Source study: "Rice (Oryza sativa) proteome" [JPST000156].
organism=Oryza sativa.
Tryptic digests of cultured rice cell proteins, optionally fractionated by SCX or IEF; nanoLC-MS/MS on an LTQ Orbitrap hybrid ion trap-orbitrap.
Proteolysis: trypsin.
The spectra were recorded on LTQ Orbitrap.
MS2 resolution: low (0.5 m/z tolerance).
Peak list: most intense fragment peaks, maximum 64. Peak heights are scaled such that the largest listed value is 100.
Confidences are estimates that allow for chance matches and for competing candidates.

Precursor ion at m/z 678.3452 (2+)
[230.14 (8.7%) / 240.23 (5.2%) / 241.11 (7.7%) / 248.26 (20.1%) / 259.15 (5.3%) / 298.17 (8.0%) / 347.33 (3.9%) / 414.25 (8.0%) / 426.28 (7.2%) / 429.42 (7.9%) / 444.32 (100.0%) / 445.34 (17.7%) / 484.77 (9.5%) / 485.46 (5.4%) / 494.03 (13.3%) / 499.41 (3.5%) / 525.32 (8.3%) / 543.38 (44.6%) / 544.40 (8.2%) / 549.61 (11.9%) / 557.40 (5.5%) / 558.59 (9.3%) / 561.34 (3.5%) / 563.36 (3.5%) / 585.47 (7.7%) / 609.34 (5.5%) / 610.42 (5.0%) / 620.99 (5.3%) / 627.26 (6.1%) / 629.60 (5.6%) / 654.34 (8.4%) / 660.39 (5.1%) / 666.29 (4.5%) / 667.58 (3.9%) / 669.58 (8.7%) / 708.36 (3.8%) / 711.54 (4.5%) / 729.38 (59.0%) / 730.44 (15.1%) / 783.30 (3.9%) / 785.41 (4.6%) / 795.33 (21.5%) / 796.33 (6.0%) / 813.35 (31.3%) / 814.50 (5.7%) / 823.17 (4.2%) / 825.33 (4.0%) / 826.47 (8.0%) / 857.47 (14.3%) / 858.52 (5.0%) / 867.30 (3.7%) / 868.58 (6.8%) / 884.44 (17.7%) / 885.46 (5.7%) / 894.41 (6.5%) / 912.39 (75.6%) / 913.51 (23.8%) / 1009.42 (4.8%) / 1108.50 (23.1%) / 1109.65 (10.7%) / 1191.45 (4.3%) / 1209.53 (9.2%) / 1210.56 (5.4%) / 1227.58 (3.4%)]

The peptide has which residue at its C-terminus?
K, lysine.

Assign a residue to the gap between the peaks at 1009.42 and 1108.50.
The spacing of 99.08 matches valine (V), whose residue mass is 99.07.

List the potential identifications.
(-17.03)-QEEEKWVPVTK
Assignment confidence: 99%

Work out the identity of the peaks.
ion	m/z
y2	248.26
y3	347.33
y4	444.32
y5	543.38
y6	729.38
y7	857.47
y7(2+)	429.42
y8(2+)	494.03
y9(2+)	558.59
b2	241.11
b5	627.26
b6	813.35
b7	912.39
b8	1009.42
b9	1108.50
b10	1209.53
y2-18	230.14
y4-18	426.28
y5-18	525.32
y8-18(2+)	484.77
y10-17	1227.58
b5-18	609.34
b6-18	795.33
b7-18	894.41
b10-18	1191.45
a6	785.41
a7	884.44
precursor-18(2+)	669.58
y4+i	445.34
y5+i	544.40
y6+i	730.44
b6+i	814.50
y7+i	858.52
b7+i	913.51
b9+i	1109.65
b10+i	1210.56